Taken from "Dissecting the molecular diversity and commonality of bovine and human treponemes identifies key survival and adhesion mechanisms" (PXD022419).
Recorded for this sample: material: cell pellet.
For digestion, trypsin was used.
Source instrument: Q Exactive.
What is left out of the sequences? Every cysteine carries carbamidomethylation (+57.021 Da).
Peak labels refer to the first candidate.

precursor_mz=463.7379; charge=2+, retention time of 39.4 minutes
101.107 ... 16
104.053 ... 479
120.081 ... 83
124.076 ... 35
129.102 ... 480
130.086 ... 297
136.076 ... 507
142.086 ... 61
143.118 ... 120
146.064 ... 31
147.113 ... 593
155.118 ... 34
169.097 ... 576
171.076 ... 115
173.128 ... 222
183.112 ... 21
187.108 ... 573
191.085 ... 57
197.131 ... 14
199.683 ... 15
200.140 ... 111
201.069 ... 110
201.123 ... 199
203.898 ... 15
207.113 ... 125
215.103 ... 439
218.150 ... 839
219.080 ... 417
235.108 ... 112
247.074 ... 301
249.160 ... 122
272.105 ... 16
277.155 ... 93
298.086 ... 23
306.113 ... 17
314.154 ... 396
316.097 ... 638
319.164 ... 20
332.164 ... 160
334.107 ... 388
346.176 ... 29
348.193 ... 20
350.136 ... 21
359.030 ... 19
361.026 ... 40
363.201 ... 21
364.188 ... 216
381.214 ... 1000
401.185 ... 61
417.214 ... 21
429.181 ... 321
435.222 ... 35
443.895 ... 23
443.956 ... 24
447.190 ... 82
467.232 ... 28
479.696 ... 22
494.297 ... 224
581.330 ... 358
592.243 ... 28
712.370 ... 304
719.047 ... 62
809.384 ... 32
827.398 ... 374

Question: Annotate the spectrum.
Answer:
y3: 381.214
y2: 218.150
int. DMS-H2O: 316.097
y1: 147.113
a2: 187.108
imm Y: 136.076
y1-H2O: 129.102
imm M: 104.053
b2: 215.103
int. MS: 219.080
int. MSI-H2O: 314.154
int. DMS: 334.107
y7: 827.398
y5: 581.330
y6: 712.370
int. DM: 247.074
y1-NH3: 130.086
y4: 494.297
y3-NH3: 364.188
y2-NH3: 201.123
int. MSI: 332.164
int. YA-CO: 207.113
int. IY-CO: 249.160
int. YA: 235.108
y2-H2O: 200.140
int. MS-H2O: 201.069
int. IY: 277.155
int. DMSI: 447.190
int. MS-CO: 191.085
int. SIYA: 435.222
y7-H2O: 809.384
y3-H2O: 363.201
int. IYA: 348.193
imm K: 101.107

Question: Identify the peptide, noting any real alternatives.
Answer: VDMSIYAK
Match probability: 0.99

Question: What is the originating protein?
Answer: Major surface protein (FUT82_13720, A0AAE6IVI7, Treponema phagedenis), residues 444 to 451; the same sequence is also encoded elsewhere (other genes: 1).

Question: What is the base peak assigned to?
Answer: The signal at m/z 381.214 is annotated y3: the last 3 residues (YAK), charge 1+.

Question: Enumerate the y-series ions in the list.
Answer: y1, y2, y3, y4, y5, y6 and y7.